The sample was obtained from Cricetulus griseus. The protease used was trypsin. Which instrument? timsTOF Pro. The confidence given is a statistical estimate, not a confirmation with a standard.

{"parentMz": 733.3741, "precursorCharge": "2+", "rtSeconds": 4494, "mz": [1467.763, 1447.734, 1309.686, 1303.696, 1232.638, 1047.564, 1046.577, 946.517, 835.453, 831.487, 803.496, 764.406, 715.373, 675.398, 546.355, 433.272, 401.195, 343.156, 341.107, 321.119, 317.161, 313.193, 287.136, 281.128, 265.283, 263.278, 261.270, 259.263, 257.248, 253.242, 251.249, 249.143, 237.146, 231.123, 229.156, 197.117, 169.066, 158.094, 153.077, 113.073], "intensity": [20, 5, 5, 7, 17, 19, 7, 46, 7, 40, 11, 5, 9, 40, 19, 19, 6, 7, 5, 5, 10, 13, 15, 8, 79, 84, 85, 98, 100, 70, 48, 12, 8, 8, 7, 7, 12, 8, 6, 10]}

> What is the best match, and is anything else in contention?
(+304.21)-QLEGVDTQGTN [very high, 99%]

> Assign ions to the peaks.
287.136 [TQG internal]; 433.272 [b1+]; 546.355 [b2+]; 675.398 [b3+]; 803.496 [a5+]; 831.487 [b5+]; 946.517 [b6+]; 1047.564 [b7+]; 1232.638 [b9+]

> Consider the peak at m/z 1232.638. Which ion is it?
At m/z 1232.638 the ion is b9+, which denotes the first 9 residues (QLEGVDTQG), charge 1+.

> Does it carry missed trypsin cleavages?
Missed sites: 0.

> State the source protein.
[histone H3]-lysine(4) N-methyltransferase (Setd1a, A0A9J7JHN1), residues 1536 to 1546 (shared; other genes: 2).